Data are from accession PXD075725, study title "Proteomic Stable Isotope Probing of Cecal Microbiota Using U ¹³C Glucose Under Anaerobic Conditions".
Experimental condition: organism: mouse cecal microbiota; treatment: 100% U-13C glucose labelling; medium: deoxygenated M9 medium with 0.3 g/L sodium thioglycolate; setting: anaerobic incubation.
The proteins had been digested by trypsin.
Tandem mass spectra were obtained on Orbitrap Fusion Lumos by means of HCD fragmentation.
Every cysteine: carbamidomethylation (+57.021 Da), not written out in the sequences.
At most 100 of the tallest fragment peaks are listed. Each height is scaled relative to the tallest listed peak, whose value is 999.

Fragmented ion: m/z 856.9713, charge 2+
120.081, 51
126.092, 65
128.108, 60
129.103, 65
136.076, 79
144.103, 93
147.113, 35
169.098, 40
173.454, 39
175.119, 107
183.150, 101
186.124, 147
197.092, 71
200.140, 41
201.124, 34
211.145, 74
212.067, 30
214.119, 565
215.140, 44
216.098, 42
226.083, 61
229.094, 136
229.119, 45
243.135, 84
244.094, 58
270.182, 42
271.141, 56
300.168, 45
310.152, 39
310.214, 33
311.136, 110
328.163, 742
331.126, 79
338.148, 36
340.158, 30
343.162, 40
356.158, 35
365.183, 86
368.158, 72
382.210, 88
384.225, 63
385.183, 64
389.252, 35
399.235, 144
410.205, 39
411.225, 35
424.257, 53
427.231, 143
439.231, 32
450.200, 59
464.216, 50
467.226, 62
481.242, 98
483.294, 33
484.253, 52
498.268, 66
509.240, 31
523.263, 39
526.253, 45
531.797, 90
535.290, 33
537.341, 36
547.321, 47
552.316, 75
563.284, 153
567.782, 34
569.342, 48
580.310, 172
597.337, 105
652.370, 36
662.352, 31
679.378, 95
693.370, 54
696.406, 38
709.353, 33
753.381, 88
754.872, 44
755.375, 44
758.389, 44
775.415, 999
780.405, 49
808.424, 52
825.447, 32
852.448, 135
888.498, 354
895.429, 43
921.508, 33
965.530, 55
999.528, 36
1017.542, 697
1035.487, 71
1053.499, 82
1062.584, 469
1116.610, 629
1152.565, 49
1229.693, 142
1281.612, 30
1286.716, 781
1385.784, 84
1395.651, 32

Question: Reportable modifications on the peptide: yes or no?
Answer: No modifications to list.

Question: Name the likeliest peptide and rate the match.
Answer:
  VNNVGLIEVPMGTTLR - secure

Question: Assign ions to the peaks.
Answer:
- y7, 775.415
- y12, 1286.716
- b3, 328.163
- y10, 1116.610
- b2, 214.119
- b6-NH3, 580.310
- a2, 186.124
- a4, 399.235
- b4, 427.231
- y11, 1229.693
- int(NN), 229.094
- b3-NH3, 311.136
- y1, 175.119
- b6, 597.337
- int(IE), 243.135
- y13, 1385.784
- b2-NH3, 197.092
- int(NNVG), 385.183
- int(NVGL), 384.225
- b5-NH3, 467.226
- int(NVG), 271.141
- b5, 484.253
- a6, 569.342
- y5, 547.321
- int(EV), 229.119
- a3, 300.168
- int(TL), 215.140
- y7-NH3, 758.389
- int(VGL), 270.182
- b3-H2O, 310.152
- b4-NH3, 410.205
- y3, 389.252
- int(EV-CO), 201.124
- b9-NH3, 921.508

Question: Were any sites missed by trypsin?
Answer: There are none.

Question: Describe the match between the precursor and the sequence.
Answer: That is an error of -0.6 ppm, since the calculated m/z is 856.9718.

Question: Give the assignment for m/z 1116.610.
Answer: The ion at m/z 1116.610 is y10, corresponding to the last 10 residues (IEVPMGTTLR), charge 1+.